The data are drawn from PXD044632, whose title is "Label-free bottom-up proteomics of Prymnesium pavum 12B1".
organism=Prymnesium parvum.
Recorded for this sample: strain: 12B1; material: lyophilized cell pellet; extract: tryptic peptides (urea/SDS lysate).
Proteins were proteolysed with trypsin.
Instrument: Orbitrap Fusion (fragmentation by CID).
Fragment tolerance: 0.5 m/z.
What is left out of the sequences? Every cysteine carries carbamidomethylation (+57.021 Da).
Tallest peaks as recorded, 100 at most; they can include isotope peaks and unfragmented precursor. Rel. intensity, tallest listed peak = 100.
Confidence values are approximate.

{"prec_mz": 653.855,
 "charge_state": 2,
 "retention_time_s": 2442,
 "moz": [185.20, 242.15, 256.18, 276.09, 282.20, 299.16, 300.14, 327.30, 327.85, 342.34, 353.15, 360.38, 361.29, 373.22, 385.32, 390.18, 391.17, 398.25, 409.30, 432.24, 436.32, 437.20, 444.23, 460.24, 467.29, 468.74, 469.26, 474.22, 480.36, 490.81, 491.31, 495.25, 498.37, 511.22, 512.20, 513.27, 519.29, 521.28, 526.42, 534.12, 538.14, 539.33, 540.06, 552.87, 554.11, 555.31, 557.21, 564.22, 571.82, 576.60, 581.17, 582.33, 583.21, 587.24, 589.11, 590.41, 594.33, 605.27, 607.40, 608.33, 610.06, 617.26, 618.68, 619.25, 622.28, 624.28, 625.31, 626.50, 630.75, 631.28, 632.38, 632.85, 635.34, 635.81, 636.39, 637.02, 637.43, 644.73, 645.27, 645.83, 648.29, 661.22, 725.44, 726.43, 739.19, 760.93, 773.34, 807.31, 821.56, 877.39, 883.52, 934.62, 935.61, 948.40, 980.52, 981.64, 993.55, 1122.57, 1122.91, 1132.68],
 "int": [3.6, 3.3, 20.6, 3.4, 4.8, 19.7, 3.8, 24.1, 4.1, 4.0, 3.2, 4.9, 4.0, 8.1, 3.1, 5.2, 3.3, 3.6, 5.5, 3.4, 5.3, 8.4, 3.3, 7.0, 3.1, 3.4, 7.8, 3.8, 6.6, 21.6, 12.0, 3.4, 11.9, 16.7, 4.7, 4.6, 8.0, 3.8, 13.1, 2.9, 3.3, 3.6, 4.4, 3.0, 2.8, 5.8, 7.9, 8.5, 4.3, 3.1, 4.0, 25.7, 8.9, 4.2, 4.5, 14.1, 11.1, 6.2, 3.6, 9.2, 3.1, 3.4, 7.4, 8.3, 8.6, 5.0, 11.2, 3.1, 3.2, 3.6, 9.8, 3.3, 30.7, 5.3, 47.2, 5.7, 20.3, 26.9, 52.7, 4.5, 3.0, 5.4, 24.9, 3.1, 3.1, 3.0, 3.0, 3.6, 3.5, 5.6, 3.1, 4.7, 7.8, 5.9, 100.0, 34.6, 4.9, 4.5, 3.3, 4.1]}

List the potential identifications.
{"LAAAPSAAPPSPTR": "99%"}

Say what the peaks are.
- b2, 185.20
- b3, 256.18
- y2, 276.09
- a4, 299.16
- b4, 327.30
- y3, 373.22
- y4, 460.24
- y10^2, 490.81
- b6, 511.22
- b6 isotope, 512.20
- y11^2, 526.42
- y5-H2O, 539.33
- b7, 582.33
- b7 isotope, 583.21
- b8-H2O, 635.34
- y6-H2O, 636.39
- parent-H2O^2, 645.27
- y7, 725.44
- y7 isotope, 726.43
- y9, 883.52
- b11, 934.62
- y10, 980.52
- y10 isotope, 981.64
- y12, 1122.57
- b13, 1132.68